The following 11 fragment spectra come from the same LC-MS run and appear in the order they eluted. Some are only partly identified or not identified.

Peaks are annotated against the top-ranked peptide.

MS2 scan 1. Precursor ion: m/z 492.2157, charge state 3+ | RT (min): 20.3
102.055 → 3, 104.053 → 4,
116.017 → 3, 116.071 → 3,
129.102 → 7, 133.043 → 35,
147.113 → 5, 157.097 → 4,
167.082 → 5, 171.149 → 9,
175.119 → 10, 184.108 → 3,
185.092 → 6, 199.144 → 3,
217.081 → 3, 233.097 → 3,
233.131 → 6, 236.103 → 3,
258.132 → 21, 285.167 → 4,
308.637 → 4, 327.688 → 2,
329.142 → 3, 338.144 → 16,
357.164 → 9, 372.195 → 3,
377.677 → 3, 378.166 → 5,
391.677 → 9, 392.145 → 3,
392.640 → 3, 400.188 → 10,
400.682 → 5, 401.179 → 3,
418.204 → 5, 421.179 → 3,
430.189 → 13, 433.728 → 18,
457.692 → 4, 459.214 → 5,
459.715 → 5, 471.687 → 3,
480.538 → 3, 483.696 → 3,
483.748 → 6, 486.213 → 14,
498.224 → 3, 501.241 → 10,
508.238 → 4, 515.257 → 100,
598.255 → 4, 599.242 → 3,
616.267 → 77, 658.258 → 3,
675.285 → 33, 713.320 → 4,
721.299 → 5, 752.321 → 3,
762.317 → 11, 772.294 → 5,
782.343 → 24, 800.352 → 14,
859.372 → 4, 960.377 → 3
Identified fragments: 175.119 = y1, 418.204 = y3, 515.257 = y4, 258.132 = y4++, 675.285 = y5, 338.144 = y5++, 762.317 = y6, 859.372 = y7, 430.189 = y7++, 285.167 = b2, 372.195 = b3, 501.241 = b4, 616.267 = b5, 308.637 = b5++, 713.320 = b6, 357.164 = b6++, 800.352 = b7, 400.682 = b7++, 960.377 = b8, 401.179 = y3-NH3, 658.258 = y5-NH3, 329.142 = y5-H2O++, 421.179 = y7-H2O++, 598.255 = b5-H2O, 599.242 = b5-NH3, 782.343 = b7-H2O, 391.677 = b7-H2O++, 471.687 = b8-H2O++, 486.213 = precursor-H2O+++, 157.097 = PS-CO internal, 167.082 = PS-H2O internal, 185.092 = PS internal, 217.081 = SE internal, 102.055 = imm E, 133.043 = imm C(cam)
Peptide: RQSEDPSC[Carbamidomethyl]PNER (prob. 99%)
Chemical formula: C56H91N21O24S
Calculated monoisotopic mass: 1473.6267 Da
Mass error: -0.9 ppm
Intensity explained: 77%
From protein: Anoctamin-6 (ANO6, Q4KMQ2)
Protein positions: 254-265
Protein's organism: Homo sapiens

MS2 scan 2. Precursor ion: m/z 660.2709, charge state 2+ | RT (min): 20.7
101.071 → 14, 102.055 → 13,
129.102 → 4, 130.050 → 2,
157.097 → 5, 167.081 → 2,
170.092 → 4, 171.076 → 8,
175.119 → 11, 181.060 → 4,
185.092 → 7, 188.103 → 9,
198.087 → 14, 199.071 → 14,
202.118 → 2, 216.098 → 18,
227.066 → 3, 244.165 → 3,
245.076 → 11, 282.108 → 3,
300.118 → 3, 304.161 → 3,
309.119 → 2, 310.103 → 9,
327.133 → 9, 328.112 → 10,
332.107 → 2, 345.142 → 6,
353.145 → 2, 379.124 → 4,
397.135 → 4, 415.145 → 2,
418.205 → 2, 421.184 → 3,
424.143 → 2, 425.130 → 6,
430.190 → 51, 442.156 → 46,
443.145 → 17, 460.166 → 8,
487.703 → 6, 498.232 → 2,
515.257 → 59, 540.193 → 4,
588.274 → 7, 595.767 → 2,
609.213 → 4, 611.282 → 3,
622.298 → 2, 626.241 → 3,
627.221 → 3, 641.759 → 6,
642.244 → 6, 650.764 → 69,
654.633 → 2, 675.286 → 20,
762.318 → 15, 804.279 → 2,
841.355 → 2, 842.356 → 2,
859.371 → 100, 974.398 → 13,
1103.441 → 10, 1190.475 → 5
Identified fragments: 175.119 = y1, 304.161 = y2, 418.205 = y3, 515.257 = y4, 675.286 = y5, 762.318 = y6, 859.371 = y7, 430.190 = y7++, 974.398 = y8, 487.703 = y8++, 1103.441 = y9, 1190.475 = y10, 216.098 = b2, 345.142 = b3, 460.166 = b4, 804.279 = b7, 498.232 = y4-NH3, 841.355 = y7-H2O, 421.184 = y7-H2O++, 198.087 = b2-H2O, 199.071 = b2-NH3, 327.133 = b3-H2O, 328.112 = b3-NH3, 442.156 = b4-H2O, 443.145 = b4-NH3, 540.193 = b5-NH3, 626.241 = b6-H2O, 627.221 = b6-NH3, 101.071 = a1, 188.103 = a2, 650.764 = precursor-H2O++, 157.097 = PS-CO internal, 167.081 = PS-H2O internal, 185.092 = PS internal, 227.066 = ED-H2O internal, 245.076 = ED internal, 282.108 = DPS-H2O internal, 300.118 = DPS internal, 332.107 = SED internal, 102.055 = imm E, 842.356 = y7-H2O isotope
Peptide: QSEDPSC[Carbamidomethyl]PNER with an M+1 precursor (prob. 90%)
Chemical formula: C50H79N17O23S
Calculated monoisotopic mass: 1317.5255 Da
Intensity explained: 87%

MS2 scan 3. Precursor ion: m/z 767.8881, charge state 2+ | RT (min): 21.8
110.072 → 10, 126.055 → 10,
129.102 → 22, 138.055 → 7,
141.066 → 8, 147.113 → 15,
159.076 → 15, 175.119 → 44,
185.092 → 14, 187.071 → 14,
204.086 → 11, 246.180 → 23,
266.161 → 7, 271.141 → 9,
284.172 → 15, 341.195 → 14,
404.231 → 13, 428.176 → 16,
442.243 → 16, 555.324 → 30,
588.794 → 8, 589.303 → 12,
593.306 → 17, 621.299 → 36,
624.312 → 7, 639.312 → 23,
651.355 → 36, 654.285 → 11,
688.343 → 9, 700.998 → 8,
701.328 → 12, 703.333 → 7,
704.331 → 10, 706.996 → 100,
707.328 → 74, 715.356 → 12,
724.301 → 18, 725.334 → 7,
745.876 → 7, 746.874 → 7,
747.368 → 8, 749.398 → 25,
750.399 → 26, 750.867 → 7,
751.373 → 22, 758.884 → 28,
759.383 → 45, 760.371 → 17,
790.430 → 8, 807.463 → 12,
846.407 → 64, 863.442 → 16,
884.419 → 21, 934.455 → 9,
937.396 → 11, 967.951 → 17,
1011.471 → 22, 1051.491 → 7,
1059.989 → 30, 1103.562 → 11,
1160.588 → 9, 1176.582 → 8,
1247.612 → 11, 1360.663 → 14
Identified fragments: 175.119 = y1, 651.355 = y6, 807.463 = y7, 404.231 = y7++, 589.303 = y11++, 271.141 = b3, 884.419 = b9, 1360.663 = b14, 790.430 = y7-NH3, 1103.562 = y10-NH3, 1160.588 = y11-NH3, 1247.612 = y12-NH3, 624.312 = y12-NH3++, 688.343 = y13-NH3++, 758.884 = precursor-H2O++, 759.383 = precursor-NH3++
Peptide: AAQSGPSERPGPPQR (prob. 90%)
Chemical formula: C63H103N23O22
Calculated monoisotopic mass: 1533.7648 Da
Mass error: -2.1 ppm
Intensity explained: 24%
From protein: Disintegrin and metalloproteinase domain-containing protein 15 (ADAM15, Q13444)
Protein positions: 737-751
Protein's organism: Homo sapiens

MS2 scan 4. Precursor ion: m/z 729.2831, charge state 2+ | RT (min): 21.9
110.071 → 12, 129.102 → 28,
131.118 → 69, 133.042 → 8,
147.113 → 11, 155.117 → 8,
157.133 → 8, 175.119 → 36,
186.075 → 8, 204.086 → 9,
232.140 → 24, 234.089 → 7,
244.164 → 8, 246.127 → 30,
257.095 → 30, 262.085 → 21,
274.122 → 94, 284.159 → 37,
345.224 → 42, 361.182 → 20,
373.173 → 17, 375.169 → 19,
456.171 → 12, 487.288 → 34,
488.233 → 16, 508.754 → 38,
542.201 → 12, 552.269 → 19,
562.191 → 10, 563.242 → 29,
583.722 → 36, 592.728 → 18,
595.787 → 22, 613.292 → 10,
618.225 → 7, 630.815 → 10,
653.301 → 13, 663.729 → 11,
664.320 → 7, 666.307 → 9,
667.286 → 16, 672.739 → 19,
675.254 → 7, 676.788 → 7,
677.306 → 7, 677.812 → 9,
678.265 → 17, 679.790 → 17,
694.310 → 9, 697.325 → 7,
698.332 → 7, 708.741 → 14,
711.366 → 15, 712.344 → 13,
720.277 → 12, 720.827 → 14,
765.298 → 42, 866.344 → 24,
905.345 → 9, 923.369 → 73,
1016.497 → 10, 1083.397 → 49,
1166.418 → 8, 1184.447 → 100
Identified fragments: 175.119 = y1, 232.140 = y2, 361.182 = y3, 563.242 = y5, 678.265 = y6, 765.298 = y7, 866.344 = y8, 923.369 = y9, 1083.397 = y10, 542.201 = y10++, 1184.447 = y11, 592.728 = y11++, 672.739 = y12++, 274.122 = b2, 375.169 = b3, 583.722 = y11-H2O++, 663.729 = y12-H2O++, 675.254 = b6-H2O, 246.127 = a2, 720.277 = precursor-H2O++, 234.089 = C[Carbamidomethyl]T-CO internal, 262.085 = C[Carbamidomethyl]T internal, 133.042 = imm C(cam)
Peptide: LC[Carbamidomethyl]TC[Carbamidomethyl]GTSDSDEGR (prob. 99%)
Chemical formula: C53H88N18O26S2
Calculated monoisotopic mass: 1456.5559 Da
Mass error: -2.9 ppm
Intensity explained: 52%
From protein: Proton myo-inositol cotransporter (SLC2A13, Q96QE2)
Protein positions: 613-625
Protein's organism: Homo sapiens

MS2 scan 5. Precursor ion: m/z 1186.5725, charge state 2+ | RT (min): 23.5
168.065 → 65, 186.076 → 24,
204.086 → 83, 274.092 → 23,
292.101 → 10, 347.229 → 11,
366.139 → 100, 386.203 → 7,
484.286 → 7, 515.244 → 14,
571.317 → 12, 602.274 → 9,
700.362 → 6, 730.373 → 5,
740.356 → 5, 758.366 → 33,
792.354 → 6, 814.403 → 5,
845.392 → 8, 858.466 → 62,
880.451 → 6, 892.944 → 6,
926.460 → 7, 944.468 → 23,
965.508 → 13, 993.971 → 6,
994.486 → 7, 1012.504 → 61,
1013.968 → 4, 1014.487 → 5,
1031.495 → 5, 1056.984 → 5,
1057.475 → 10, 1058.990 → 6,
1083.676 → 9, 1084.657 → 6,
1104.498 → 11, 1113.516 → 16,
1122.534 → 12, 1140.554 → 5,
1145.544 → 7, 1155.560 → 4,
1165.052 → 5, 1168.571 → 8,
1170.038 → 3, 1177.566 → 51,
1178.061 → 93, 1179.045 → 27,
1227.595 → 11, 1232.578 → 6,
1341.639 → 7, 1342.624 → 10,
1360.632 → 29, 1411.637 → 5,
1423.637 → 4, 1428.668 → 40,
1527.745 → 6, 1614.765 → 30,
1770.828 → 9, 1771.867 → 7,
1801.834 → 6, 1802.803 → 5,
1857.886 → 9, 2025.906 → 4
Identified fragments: 347.229 = y3, 484.286 = y4, 571.317 = y5, 700.362 = y6, 814.403 = y7, 1012.504 = y9, 1140.554 = y10, 1227.595 = y11, 1341.639 = y12, 1428.668 = y13, 1527.745 = y14, 1614.765 = y15, 1857.886 = y18, 993.971 = y19++, 1122.534 = y21++, 386.203 = b4, 515.244 = b5, 602.274 = b6, 758.366 = b8, 845.392 = b9, 944.468 = b10, 1031.495 = b11, 1145.544 = b12, 1232.578 = b13, 1360.632 = b14, 1801.834 = b18, 2025.906 = b20, 1056.984 = b21++, 1113.516 = b22++, 994.486 = y9-H2O, 1411.637 = y13-NH3, 740.356 = b8-H2O, 926.460 = b10-H2O, 1342.624 = b14-H2O, 1104.498 = b22-H2O++, 730.373 = a8, 1177.566 = precursor-H2O++, 1178.061 = precursor-NH3++
Peptide: AGKEESGVSVSNSQPTNESHSIK (prob. 99%)
Chemical formula: C96H158N30O40
Calculated monoisotopic mass: 2371.1252 Da
Mass error: +2.2 ppm
Intensity explained: 54%
From protein: Equilibrative nucleoside transporter 1 (SLC29A1, Q99808)
Protein positions: 261-283
Protein's organism: Homo sapiens

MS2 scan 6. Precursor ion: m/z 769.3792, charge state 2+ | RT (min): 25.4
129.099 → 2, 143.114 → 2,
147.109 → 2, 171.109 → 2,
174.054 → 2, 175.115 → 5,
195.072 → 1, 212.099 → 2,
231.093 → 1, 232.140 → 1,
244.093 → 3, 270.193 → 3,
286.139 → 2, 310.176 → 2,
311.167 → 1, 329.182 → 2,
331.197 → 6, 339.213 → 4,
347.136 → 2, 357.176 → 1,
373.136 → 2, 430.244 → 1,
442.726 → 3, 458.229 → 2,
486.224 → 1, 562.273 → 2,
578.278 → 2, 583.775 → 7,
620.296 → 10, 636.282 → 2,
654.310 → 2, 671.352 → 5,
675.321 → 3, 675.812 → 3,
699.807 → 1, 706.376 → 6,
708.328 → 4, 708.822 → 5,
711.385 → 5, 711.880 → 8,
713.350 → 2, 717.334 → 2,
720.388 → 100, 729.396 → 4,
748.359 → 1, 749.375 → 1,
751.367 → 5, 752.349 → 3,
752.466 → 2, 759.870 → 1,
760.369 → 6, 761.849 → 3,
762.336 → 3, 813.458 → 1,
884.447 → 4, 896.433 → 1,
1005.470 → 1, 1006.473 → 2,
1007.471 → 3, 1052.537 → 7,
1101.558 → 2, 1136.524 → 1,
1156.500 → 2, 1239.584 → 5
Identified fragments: 654.310 = y4, 270.193 = b2, 884.447 = b8, 442.726 = b8++, 708.328 = y5-NH3, 1006.473 = y8-H2O, 1007.471 = y8-NH3, 1136.524 = y9-NH3, 760.369 = precursor-H2O++
Peptide: RLDEDLAAYC[Carbamidomethyl]RR (prob. 60%); something else (prob. 40%)

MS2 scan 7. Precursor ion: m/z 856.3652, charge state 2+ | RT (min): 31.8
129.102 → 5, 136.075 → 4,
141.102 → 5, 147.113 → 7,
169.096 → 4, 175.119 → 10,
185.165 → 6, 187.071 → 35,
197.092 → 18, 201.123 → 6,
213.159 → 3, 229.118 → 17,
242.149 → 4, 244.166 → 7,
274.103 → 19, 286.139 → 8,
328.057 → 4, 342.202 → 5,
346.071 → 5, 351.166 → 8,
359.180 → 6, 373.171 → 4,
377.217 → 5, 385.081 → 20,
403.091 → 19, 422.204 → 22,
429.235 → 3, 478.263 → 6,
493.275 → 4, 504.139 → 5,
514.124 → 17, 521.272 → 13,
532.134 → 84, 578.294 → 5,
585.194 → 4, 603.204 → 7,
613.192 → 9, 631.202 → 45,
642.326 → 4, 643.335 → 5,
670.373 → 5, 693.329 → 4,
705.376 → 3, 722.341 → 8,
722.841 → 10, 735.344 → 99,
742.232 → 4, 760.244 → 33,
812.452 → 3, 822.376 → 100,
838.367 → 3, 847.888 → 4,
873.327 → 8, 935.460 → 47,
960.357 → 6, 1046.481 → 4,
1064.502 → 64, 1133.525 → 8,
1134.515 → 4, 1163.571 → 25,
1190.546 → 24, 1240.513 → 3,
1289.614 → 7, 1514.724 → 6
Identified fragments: 175.119 = y1, 377.217 = y3, 478.263 = y4, 735.344 = y6, 822.376 = y7, 935.460 = y8, 1064.502 = y9, 1163.571 = y10, 274.103 = SGE internal, 286.139 = GEV internal, 342.202 = VEL internal, 373.171 = SGEV internal, 429.235 = VELS internal
Peptide: C[Carbamidomethyl]DSGEVELSPC[Carbamidomethyl]TTTR (prob. 99%)
Chemical formula: C66H110N20O29S2
Calculated monoisotopic mass: 1710.7189 Da
Mass error: -1.8 ppm
Intensity explained: 42%
From protein: Tumor necrosis factor receptor superfamily member 10B (TNFRSF10B, O14763)
Protein positions: 119-133
Protein's organism: Homo sapiens

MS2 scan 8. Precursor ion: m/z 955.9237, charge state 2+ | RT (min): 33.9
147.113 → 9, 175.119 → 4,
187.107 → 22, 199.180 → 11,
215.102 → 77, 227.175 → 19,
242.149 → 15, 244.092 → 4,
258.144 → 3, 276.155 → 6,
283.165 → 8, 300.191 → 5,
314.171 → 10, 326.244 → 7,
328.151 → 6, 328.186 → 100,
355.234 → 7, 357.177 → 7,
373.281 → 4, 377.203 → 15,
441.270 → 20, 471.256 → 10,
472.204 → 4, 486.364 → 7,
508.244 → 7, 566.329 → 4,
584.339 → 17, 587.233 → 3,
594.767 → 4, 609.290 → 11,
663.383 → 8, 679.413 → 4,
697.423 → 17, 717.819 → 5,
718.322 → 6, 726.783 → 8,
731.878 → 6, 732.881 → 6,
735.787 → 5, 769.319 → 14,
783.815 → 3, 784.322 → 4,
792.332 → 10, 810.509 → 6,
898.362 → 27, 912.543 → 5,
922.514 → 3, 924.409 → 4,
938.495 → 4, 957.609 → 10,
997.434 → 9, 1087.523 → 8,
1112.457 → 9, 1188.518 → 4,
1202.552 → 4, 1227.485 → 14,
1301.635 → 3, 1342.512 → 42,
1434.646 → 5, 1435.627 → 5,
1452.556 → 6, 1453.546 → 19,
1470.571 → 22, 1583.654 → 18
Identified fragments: 147.113 = y1, 276.155 = y2, 377.203 = y3, 508.244 = y4, 609.290 = y5, 769.319 = y6, 898.362 = y7, 997.434 = y8, 1112.457 = y9, 1227.485 = y10, 1342.512 = y11, 1470.571 = y12, 735.787 = y12++, 1583.654 = y13, 792.332 = y13++, 215.102 = b2, 328.186 = b3, 441.270 = b4, 258.144 = y2-H2O, 1452.556 = y12-H2O, 1453.546 = y12-NH3, 726.783 = y12-H2O++, 783.815 = y13-NH3++, 187.107 = a2, 300.191 = a3, 199.180 = IL-CO internal, 227.175 = IL internal, 242.149 = LQ internal, 244.092 = QD internal, 326.244 = VIL internal, 355.234 = ILQ internal, 357.177 = LQD internal, 472.204 = LQDD internal, 784.322 = y13-NH3++ isotope
Peptide: DVILQDDDVEC[Carbamidomethyl]TMTEK (prob. 99%)
Chemical formula: C77H127N19O33S2
Calculated monoisotopic mass: 1909.8285 Da
Mass error: +2.3 ppm
Intensity explained: 74%
From protein: Protein kinase C eta type (PRKCH, P24723)
Protein positions: 389-404
Protein's organism: Homo sapiens

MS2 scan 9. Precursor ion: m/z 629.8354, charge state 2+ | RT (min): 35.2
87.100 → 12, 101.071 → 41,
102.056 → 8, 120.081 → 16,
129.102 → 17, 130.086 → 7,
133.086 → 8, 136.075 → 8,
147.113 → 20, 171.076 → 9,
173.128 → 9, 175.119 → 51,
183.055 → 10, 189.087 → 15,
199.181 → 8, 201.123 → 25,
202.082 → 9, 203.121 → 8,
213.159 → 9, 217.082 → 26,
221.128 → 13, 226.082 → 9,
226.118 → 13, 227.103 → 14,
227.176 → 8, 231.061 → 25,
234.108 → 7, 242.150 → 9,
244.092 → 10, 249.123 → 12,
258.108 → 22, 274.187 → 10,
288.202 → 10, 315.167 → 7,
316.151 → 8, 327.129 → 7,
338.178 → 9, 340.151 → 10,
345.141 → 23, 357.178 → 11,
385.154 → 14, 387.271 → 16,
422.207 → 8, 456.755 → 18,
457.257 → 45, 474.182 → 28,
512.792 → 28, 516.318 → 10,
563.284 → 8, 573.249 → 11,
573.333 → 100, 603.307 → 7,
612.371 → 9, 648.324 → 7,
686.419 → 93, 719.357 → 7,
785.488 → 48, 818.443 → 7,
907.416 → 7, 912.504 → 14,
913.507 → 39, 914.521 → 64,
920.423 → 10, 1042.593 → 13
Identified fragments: 175.119 = y1, 274.187 = y2, 387.271 = y3, 516.318 = y4, 573.333 = y5, 686.419 = y6, 785.488 = y7, 1042.593 = y9, 217.082 = b2, 345.141 = b3, 474.182 = b4, 573.249 = b5, 512.792 = y9-H2O++, 327.129 = b3-H2O, 189.087 = a2, 213.159 = VL internal, 244.092 = DQ internal, 258.108 = QE internal, 357.178 = QEV internal, 101.071 = imm Q, 102.056 = imm E
Peptide: TDQEVLGELVR (prob. 99%)
Chemical formula: C53H91N15O20
Calculated monoisotopic mass: 1257.6565 Da
Mass error: -0.2 ppm
Intensity explained: 50%
From protein: Growth hormone-regulated TBC protein 1 (GRTP1, Q5TC63)
Protein positions: 199-209
Protein's organism: Homo sapiens

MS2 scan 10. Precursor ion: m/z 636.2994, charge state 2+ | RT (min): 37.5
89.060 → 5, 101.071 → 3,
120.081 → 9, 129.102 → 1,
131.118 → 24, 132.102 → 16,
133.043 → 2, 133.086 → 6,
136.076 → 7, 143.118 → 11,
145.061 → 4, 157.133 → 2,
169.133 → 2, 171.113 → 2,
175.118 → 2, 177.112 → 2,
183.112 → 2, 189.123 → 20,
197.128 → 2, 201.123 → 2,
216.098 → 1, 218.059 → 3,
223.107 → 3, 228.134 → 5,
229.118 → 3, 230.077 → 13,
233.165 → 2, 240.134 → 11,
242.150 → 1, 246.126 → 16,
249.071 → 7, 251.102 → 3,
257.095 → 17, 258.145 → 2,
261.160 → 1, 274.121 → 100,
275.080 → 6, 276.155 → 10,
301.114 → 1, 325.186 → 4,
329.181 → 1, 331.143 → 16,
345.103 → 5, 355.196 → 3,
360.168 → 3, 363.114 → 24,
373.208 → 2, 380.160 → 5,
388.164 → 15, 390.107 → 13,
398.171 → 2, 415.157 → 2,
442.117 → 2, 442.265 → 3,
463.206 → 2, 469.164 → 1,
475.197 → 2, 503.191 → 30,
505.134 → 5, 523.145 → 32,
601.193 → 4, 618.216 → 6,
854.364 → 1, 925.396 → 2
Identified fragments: 132.102 = y1, 189.123 = y2, 276.155 = y3, 251.102 = b2, 398.171 = b3, 854.364 = b7, 925.396 = b8, 171.113 = y2-H2O, 258.145 = y3-H2O, 329.181 = y4-H2O, 380.160 = b3-H2O, 223.107 = a2, 120.081 = imm F, 136.076 = imm Y
Peptide: YSFINDNAASGI (prob. 99%)
Chemical formula: C56H82N14O20
Calculated monoisotopic mass: 1270.5830 Da
Mass error: +1.0 ppm
Intensity explained: 16%
From protein: Isoform 2 of Protein wntless homolog (WLS, Q5T9L3-2)
Protein positions: 532-543
Protein's organism: Homo sapiens

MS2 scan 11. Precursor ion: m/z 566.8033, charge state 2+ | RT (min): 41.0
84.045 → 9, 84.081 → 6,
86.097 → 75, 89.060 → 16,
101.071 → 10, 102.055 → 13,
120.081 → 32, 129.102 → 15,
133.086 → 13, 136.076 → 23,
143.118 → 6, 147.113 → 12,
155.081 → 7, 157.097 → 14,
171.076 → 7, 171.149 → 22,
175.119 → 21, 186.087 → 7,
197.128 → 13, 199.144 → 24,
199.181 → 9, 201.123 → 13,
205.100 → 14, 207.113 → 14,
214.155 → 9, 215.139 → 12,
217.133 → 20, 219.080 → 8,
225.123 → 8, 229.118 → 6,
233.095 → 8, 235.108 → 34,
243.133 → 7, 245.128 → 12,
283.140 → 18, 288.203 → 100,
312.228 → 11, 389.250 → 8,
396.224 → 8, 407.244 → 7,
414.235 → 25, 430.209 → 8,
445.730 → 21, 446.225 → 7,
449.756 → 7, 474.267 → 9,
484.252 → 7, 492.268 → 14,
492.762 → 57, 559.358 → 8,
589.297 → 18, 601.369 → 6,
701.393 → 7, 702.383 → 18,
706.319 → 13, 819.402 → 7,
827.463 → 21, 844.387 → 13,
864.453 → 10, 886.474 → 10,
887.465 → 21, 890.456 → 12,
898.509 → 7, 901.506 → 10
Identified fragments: 175.119 = y1, 601.369 = y5, 827.463 = y7, 414.235 = y7++, 898.509 = y8, 449.756 = y8++, 235.108 = b2, 887.465 = b8, 207.113 = a2, 84.045 = imm E-H2O, 86.097 = imm L/I, 102.055 = imm E, 136.076 = imm Y
Peptide: YAAPELEIAR (prob. 99%)
Chemical formula: C51H81N13O16
Calculated monoisotopic mass: 1131.5924 Da
Mass error: -0.3 ppm
Intensity explained: 27%
From protein: Serine incorporator 5 (SERINC5, Q86VE9)
Protein positions: 345-354
Protein's organism: Homo sapiens
Likely co-fragmented peptide: FPGQLNADLR, 2+, precursor 565.80. Ions: 245.128 = b2, 288.203 = y2, 430.209 = b4, 474.267 = y4, 701.393 = y6, 886.474 = y8

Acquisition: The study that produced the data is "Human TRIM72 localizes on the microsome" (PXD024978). The sample comes from Homo sapiens. Sample details: strain: HEK293T; material: TRIM72-bound microvesicle fraction (size exclusion chromatography); genotype: overexpression of 2xStrep-tagged human TRIM72; time: 48 h after transfection; extract: streptactin affinity purification and size exclusion fraction, FASP digest. Protease: trypsin. MS2 spectra: HCD, acquired on Q Exactive.